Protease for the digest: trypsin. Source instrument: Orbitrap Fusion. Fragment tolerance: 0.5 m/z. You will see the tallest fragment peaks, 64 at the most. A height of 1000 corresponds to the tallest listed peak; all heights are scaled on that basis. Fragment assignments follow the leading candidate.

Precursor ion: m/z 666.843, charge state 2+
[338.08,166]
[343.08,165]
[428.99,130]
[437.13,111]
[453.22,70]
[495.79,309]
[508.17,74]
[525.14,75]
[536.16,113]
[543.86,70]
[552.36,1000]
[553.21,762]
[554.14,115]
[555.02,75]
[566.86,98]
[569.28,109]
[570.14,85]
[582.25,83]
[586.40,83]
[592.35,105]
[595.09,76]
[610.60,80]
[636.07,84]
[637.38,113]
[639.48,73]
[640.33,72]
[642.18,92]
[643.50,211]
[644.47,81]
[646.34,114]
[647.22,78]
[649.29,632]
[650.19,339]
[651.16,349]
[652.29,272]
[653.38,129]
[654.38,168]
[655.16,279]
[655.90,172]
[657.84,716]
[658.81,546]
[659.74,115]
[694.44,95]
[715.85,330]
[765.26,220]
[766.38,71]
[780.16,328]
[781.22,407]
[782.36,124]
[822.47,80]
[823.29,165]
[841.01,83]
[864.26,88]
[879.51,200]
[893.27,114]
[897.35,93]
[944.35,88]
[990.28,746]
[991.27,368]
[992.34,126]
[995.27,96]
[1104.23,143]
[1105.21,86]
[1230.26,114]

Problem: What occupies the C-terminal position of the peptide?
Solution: Arginine (R).

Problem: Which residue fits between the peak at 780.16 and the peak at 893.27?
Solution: The step is 113.11; leucine or isoleucine (L/I) has residue mass 113.08 and matches it.

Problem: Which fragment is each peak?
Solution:
m/z 338.08: y2
m/z 437.13: y3
m/z 552.36: y4
m/z 651.16: y5
m/z 780.16: y6
m/z 893.27: y7
m/z 990.28: y8
m/z 495.79: y8^2
m/z 1104.23: y9
m/z 343.08: b3
m/z 781.22: b7
m/z 995.27: b9
m/z 543.86: y9-H2O^2
m/z 536.16: b5-NH3
m/z 525.14: a5
m/z 657.84: parent-H2O^2
m/z 782.36: b7+i
m/z 991.27: y8+i
m/z 1105.21: y9+i

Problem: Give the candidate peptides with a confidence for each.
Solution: LDNPLEVDVYR (0.99)